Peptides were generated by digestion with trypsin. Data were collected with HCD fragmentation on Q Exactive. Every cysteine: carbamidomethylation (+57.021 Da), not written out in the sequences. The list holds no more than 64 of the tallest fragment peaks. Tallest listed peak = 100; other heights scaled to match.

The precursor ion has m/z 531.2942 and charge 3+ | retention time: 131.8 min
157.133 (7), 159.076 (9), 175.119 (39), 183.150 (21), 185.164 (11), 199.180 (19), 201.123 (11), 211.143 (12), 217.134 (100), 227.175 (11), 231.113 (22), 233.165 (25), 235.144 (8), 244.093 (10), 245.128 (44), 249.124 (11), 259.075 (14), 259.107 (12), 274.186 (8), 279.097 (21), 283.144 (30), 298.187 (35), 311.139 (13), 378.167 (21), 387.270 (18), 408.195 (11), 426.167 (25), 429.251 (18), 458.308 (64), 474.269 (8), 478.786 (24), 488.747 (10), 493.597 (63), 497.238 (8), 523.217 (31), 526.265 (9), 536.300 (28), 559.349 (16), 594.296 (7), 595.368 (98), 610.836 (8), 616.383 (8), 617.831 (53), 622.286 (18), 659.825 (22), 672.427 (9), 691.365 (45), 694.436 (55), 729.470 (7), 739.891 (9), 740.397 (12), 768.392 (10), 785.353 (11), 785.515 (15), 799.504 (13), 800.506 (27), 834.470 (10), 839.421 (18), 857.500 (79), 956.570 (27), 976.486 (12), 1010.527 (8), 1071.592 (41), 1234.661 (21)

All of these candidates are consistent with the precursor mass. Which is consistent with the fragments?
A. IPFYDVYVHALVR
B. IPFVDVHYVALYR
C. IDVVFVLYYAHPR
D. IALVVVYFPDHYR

A: IPFYDVYVHALVR. b and y ions matched: 18 for A, 6 for B, 2 for C and 2 for D.

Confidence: 0.99
Matched peaks: 175.119 (y1) | 183.150 (a2) | 211.143 (b2) | 217.134 (int. PF-CO) | 245.128 (int. PF) | 274.186 (y2) | 279.097 (int. YD) | 283.144 (int. FY-CO) | 298.187 (y5^2+) | 311.139 (int. FY) | 378.167 (int. YDV) | 387.270 (y3) | 426.167 (int. FYD) | 429.251 (y7^2+) | 458.308 (y4) | 478.786 (y8^2+) | 493.597 (y12^3+) | 523.217 (int. PFYD) | 536.300 (y9^2+) | 594.296 (b10-H2O^2+) | 595.368 (y5) | 617.831 (y10^2+) | 622.286 (int. PFYDV) | 691.365 (y11^2+) | 694.436 (y6) | 739.891 (y12^2+) | 740.397 (y12^2+ M+1) | 785.353 (int. PFYDVY) | 857.500 (y7) | 956.570 (y8) | 1071.592 (y9) | 1234.661 (y10)